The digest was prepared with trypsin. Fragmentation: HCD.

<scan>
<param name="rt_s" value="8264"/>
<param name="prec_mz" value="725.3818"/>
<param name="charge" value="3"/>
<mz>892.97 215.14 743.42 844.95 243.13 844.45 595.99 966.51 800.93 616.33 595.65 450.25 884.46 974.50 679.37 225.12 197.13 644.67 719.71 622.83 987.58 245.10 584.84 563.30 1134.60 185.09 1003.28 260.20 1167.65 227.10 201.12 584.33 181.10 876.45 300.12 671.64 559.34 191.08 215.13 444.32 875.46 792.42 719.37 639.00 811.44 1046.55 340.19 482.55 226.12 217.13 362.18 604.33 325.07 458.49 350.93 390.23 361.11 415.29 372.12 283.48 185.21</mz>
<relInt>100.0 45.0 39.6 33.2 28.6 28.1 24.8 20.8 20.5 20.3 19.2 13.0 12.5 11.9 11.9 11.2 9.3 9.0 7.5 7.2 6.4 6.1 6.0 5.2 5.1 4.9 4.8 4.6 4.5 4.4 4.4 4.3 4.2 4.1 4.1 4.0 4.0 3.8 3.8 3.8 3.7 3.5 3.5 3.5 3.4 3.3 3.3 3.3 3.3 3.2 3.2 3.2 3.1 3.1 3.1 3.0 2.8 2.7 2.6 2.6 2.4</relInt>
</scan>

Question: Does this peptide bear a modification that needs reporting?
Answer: No modification to report.

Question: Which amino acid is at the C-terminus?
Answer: Arginine, R.

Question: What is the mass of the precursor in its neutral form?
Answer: The neutral mass is 2173.124 Da, from (m/z − 1.00728) × 3.

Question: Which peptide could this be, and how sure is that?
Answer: ELFPSDKLNRPAQVEAGFR
ID confidence: confident

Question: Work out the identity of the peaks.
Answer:
mz,ion
450.25,y4
974.50,y9
622.83,y11++
679.37,y12++
743.42,y13++
800.93,y14++
844.45,y15++
892.97,y16++
595.65,y16+++
966.51,y17++
644.67,y17+++
243.13,b2
362.18,y3-NH3
792.42,y14-NH3++
884.46,y16-NH3++
225.12,b2-H2O
215.14,a2
719.37,prec-H2O+++
719.71,prec-NH3+++
185.09,int PS
300.12,int PSD
595.99,y16+++ 13C
844.95,y15++ 13C